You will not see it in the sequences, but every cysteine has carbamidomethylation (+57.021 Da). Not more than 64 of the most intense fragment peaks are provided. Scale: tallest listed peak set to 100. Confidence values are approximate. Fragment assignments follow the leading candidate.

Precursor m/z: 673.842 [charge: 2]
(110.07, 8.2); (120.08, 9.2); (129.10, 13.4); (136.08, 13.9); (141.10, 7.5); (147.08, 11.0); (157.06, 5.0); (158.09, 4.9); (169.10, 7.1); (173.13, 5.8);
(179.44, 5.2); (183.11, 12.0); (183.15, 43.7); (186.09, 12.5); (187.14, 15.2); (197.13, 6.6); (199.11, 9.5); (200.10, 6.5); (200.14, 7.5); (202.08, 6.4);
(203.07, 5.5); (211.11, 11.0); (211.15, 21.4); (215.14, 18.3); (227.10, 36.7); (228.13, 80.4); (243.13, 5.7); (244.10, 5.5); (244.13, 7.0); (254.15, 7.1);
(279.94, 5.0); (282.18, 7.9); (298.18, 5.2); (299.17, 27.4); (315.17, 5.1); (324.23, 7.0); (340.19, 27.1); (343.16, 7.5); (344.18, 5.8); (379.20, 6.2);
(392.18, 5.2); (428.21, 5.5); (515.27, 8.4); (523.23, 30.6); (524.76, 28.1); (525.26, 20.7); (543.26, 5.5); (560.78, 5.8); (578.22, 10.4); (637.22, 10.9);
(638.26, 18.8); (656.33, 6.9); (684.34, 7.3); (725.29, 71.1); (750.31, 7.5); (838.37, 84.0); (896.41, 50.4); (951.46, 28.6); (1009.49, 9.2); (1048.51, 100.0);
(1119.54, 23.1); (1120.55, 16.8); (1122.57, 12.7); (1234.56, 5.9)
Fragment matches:
523.23  y4
638.26  y5
725.29  y6
838.37  y7
951.46  y8
1048.51  y9
524.76  y9^2
1119.54  y10
228.13  b2
299.17  b3
158.09  y1-NH3
211.11  b2-NH3
379.20  b4-NH3
200.14  a2
141.10  int(AP-CO)
169.10  int(AP)
183.15  int(PI-CO)
186.09  int(NA)
203.07  int(SD)
211.15  int(PI)
282.18  int(API)
324.23  int(PIL)
Assignment: LNAPILSDSTCR
Match probability: 99%
Modifications: only the fixed ones; Monoisotopic mass: 1345.6660 Da; Intensity explained: 58%; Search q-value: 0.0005; Species: Danio rerio

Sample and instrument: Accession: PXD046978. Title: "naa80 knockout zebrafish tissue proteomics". The sample was sourced from Danio rerio. Protease for the digest: trypsin. The peptide ions were fragmented by HCD; the mass spectrometer was Orbitrap Exploris 480.